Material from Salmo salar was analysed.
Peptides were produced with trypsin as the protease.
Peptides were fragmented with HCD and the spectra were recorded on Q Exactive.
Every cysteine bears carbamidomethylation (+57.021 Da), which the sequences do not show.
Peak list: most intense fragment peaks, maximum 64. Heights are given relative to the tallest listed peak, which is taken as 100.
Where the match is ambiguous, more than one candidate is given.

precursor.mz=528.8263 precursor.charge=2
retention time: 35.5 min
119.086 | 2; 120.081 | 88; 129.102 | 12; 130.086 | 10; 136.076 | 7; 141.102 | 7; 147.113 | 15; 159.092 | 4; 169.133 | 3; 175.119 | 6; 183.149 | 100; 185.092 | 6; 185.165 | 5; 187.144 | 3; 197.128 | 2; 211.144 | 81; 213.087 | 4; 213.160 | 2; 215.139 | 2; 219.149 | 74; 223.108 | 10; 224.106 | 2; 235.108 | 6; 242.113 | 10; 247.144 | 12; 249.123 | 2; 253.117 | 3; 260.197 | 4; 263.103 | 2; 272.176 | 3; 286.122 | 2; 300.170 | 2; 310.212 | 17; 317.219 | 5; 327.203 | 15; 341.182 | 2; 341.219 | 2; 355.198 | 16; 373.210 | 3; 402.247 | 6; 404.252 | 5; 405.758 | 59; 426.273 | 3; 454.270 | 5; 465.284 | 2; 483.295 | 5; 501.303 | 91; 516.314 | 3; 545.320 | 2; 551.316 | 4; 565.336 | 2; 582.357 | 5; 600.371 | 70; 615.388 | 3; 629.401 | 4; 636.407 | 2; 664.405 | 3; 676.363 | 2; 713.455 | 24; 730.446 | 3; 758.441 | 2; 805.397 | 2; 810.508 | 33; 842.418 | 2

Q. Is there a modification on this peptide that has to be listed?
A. Nope.

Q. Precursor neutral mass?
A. (m/z − 1.00728) × 2 = 1055.638 Da.

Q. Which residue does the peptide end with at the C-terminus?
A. Lysine, i.e. K.

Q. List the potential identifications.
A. {"FVPIVPSGIK": "very high"}

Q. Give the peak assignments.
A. 147.113 (y1) | 260.197 (y2) | 317.219 (y3) | 404.252 (y4) | 501.303 (y5) | 600.371 (y6) | 713.455 (y7) | 810.508 (y8) | 405.758 (y8 2+) | 247.144 (b2) | 129.102 (y1-H2O) | 130.086 (y1-NH3) | 483.295 (y5-H2O) | 582.357 (y6-H2O) | 219.149 (a2) | 169.133 (VP-CO internal) | 183.149 (PI-CO internal) | 185.092 (PS internal) | 185.165 (IV-CO internal) | 197.128 (VP internal) | 211.144 (PI internal) | 213.160 (IV internal) | 242.113 (PSG internal) | 310.212 (VPI internal) | 341.182 (VPSG internal) | 355.198 (PSGI internal) | 551.316 (PIVPSG internal) | 120.081 (immonium F)